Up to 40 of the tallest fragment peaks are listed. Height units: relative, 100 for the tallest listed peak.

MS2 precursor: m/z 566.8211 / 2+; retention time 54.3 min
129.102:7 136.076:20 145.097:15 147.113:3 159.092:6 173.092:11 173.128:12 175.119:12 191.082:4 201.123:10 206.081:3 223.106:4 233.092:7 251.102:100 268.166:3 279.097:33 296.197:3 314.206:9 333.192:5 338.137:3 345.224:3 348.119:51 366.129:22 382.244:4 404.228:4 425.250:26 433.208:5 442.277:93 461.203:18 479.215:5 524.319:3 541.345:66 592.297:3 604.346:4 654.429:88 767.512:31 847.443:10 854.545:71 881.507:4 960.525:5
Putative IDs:
1. DYSLLVPGLR: near certain
Elemental formula: C52H85N13O15; Mass error: -1.0 ppm; Backbone bonds with an ion: 7 of 9; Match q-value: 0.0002; Protein match: Low-density lipoprotein receptor-related protein 1B (LRP1B, Q9NZR2); Position in protein: 1279-1288; Organism: Homo sapiens; Measured neutral mass: 1131.628 Da; Residues the ladder does not order: D1-Y2, G8-L9
Fragment matches: {"136.076": "imm Y", "173.128": "int. SL-CO", "175.119": "y1", "201.123": "int. SL", "251.102": "a2", "268.166": "int. PGL", "279.097": "b2", "296.197": "int. SLL-H2O", "314.206": "int. SLL", "338.137": "a3", "345.224": "y3", "348.119": "b3-H2O", "366.129": "b3", "425.250": "y4-NH3", "442.277": "y4", "461.203": "b4-H2O", "479.215": "b4", "524.319": "y5-NH3", "541.345": "y5", "592.297": "b5", "654.429": "y6", "767.512": "y7", "854.545": "y8"}

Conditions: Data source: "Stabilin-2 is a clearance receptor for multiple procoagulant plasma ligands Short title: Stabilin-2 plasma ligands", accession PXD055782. In terms of species, the sample is from Homo sapiens. Digest: trypsin. Instrument and fragmentation method: Q Exactive, HCD.